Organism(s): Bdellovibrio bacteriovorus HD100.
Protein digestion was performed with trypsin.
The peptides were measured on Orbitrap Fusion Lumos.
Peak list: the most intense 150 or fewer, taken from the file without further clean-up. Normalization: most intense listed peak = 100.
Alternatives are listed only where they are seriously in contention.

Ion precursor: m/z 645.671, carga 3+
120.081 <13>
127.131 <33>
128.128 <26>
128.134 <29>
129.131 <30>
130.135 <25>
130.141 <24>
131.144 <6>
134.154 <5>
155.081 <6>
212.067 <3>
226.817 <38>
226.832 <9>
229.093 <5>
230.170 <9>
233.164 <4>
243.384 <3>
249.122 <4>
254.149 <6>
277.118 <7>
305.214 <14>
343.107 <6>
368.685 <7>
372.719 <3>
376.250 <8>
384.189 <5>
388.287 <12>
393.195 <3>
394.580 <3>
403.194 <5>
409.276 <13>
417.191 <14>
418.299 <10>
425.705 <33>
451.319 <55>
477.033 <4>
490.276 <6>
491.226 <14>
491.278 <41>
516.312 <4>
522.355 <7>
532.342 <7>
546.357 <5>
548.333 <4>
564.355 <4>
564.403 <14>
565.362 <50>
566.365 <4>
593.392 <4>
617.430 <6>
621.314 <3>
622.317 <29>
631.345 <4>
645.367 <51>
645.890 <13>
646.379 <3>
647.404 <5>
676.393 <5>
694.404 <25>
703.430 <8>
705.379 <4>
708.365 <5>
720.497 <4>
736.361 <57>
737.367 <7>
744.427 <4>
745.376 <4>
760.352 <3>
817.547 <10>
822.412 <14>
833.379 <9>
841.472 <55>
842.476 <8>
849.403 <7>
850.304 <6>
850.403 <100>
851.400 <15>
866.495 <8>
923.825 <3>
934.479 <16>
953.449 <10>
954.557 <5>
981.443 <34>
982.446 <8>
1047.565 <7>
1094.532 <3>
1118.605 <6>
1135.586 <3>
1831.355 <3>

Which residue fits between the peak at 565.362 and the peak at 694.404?
The peaks are 129.042 apart, matching glutamate (E) with residue mass 129.043.

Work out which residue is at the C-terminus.
K (lysine).

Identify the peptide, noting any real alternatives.
[TMTpro]-ADMNNMIFENK[TMTpro] - near certain

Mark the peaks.
451.32	y1
565.36	y2
694.40	y3
841.47	y4
954.56	y5
376.25	b1
491.28	b2
622.32	b3
736.36	b4
850.40	b5
981.44	b6
1094.53	b7
548.33	y2-NH3
676.39	y3-H2O
833.38	b5-NH3
708.37	a4
822.41	a5
953.45	a6
229.09	internal NN
249.12	internal FE-CO
277.12	internal FE
120.08	imm(F)
305.21	cleaved tag
127.13	reporter
128.13	reporter
128.13	reporter
129.13	reporter
130.14	reporter
130.14	reporter
131.14	reporter
134.15	reporter
566.37	y2 M+1
737.37	b4 M+1
842.48	y4 M+1
851.40	b5 M+1
982.45	b6 M+1

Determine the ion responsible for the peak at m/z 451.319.
The peak at m/z 451.319 belongs to y1, i.e. the last residue (K), charge 1+.